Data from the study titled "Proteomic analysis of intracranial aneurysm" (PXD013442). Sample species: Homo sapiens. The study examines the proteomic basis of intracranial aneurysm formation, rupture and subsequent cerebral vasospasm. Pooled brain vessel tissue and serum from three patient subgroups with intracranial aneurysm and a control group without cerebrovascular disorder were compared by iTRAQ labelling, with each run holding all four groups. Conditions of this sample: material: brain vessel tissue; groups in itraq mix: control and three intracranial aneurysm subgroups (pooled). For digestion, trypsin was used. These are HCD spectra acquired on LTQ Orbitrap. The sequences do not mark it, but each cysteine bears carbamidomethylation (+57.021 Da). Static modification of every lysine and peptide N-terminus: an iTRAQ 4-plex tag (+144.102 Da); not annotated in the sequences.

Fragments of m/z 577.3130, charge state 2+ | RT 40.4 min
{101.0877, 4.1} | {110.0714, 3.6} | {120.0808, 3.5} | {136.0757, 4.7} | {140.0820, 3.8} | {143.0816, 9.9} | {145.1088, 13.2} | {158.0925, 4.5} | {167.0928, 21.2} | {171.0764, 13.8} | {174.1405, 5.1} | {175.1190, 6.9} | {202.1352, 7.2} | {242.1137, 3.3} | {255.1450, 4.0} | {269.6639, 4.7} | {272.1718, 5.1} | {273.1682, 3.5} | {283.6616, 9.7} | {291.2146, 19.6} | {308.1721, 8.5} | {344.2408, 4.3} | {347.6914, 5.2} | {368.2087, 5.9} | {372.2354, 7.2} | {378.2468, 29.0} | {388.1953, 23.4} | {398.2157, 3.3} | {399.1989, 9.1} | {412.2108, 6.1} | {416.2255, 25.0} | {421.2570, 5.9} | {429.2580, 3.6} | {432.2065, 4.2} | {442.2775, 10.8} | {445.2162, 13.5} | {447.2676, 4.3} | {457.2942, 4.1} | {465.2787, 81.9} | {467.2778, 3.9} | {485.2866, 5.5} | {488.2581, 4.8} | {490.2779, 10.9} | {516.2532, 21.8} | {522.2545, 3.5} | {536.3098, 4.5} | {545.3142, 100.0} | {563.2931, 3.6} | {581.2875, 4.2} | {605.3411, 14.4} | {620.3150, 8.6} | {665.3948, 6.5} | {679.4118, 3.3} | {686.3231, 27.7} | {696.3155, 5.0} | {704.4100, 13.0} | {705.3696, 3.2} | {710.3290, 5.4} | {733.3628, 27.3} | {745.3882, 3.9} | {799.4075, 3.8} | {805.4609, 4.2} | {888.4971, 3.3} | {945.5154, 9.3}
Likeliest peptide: GM(ox)TVYGLPR
Reliability: 0.90
Not ruled out: none found
Chemical formula: C48[13C]3H84N13[15N]O14S; Calculated mass: 1152.6083 Da; Precursor mass error: +2.7 ppm; Bonds covered: 6 of 8; Source protein: Calponin-1 (CNN1, P51911); Position in protein: 257-265; Protein's organism: Homo sapiens
Marked peaks: [(175.1190, "y1"), (272.1718, "y2"), (442.2775, "y4"), (605.3411, "y5"), (704.4100, "y6"), (805.4609, "y7"), (158.0925, "y1-NH3"), (255.1450, "y2-NH3"), (888.4971, "y8-CH4SO"), (432.2065, "b3-H2O"), (485.2866, "b4-CH4SO"), (705.3696, "b6-CH4SO"), (545.3142, "parent-CH4SO(2+)"), (136.0757, "imm. Y"), (145.1088, "cleaved tag")]